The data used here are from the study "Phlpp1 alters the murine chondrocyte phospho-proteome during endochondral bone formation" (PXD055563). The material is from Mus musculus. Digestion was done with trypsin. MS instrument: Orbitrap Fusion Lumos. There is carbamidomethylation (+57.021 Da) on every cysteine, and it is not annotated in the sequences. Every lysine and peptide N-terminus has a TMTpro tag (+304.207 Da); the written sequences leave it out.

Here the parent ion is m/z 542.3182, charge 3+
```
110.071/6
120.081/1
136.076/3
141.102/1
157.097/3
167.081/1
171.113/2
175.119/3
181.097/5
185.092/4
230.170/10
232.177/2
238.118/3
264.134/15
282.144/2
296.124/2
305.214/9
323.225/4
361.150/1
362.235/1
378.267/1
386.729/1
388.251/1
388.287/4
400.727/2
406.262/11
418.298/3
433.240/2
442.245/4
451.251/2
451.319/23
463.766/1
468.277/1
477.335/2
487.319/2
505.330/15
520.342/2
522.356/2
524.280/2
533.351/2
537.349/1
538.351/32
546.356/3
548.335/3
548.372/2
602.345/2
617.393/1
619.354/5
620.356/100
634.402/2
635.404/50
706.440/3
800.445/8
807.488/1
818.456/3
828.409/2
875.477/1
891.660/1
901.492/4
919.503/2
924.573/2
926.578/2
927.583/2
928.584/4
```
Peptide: TVDPTTAPSK (confidence 99%)
PTMs: only the fixed ones
Molecular formula: C59[13C]14H123N13[15N]4O23
Theoretical neutral mass: 1623.9329 Da
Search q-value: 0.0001
Species: Mus musculus
Neutral mass: 1623.933 Da
Residues the ladder does not order: P4-T5
Fragment annotation: 620.356 b3+; 635.404 y3+; 538.351 y2+; 451.319 y1+; 505.330 b2+; 406.262 b1+; 305.214 cleaved tag; 800.445 b5-H2O+; 901.492 b6-H2O+; 185.092 int PS; 706.440 y4+; 818.456 b5+; 157.097 int PS-CO; 487.319 b2-H2O+; 520.342 y2-H2O+; 477.335 a2+; 602.345 b3-H2O+; 919.503 b6+; 617.393 y3-H2O+; 378.267 a1+; 167.081 int PS-H2O; 807.488 y5+